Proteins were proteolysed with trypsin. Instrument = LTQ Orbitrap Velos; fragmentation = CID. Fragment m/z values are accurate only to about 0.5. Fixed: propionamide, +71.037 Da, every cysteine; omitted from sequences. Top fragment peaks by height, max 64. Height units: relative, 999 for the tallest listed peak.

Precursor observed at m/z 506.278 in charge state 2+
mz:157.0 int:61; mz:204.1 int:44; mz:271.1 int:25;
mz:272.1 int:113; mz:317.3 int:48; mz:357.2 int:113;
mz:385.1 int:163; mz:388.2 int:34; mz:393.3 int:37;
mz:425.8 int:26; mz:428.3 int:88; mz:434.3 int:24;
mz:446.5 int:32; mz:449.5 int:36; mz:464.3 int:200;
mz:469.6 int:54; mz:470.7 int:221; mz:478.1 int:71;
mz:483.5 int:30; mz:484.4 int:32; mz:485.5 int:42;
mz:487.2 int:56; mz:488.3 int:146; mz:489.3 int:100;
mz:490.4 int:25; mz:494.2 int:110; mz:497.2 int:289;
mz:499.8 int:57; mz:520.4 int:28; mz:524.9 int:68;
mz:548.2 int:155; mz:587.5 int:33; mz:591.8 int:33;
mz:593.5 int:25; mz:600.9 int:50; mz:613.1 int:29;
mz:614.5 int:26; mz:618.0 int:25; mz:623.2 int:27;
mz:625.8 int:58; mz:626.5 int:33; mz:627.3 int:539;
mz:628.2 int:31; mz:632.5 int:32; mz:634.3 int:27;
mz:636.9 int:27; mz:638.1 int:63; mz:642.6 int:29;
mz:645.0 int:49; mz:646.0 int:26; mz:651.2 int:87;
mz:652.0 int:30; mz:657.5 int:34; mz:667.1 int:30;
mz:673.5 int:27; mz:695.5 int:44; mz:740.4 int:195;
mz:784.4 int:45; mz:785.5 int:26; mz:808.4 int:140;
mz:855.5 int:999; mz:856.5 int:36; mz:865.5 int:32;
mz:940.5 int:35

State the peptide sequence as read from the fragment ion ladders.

Since the precursor at m/z 506.278 has charge 2+, its neutral mass is 1010.541 Da.

In the y series, reading runs from the C-terminus and begins at water plus a proton (19.018):
y2 204.1: +185.1 = maybe A + N, or G + K/Q; order not shown
y3 317.3: +113.2 = L/I
y4 464.3: +147.0 = F
y5 627.3: +163.0 = Y
y6 740.4: +113.1 = L/I
y7 855.5: +115.1 = D
Final y -> MH+: 156.0 = maybe R, or G + V; order not shown

b ions in order from the N-terminus, measured from a proton (1.007):
b? 157.0: +156.0 = maybe R, or G + V; order not shown
b? 272.1: +115.1 = D
b? 385.1: +113.0 = L/I
b? 548.2: +163.1 = Y
b? 695.5: +147.3 = F
b? 808.4: +112.9 = L/I
b? 865.5: +57.1 = G
Whole peptide (MH+, less water) minus the last b ion: 128.0 = K/Q

The steps fix <gap 156.0>DLYFLG(K/Q), where a mass stands for residues that they leave open. I and L are not distinguished.

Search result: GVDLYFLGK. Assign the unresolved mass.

The gap of 156.0 is GV, calculated 156.090.
Its calculated mass is 1010.544 Da, and the precursor gives 1010.541.

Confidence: 0.99
Peak labels: y2 = 204.1 | y3 = 317.3 | y4 = 464.3 | y5 = 627.3 | y6 = 740.4 | y7 = 855.5 | y7²⁺ = 428.3 | b2 = 157.0 | b3 = 272.1 | b4 = 385.1 | b5 = 548.2 | b6 = 695.5 | b7 = 808.4 | b8 = 865.5 | prec-H2O²⁺ = 497.2 | y5+i = 628.2 | y7+i = 856.5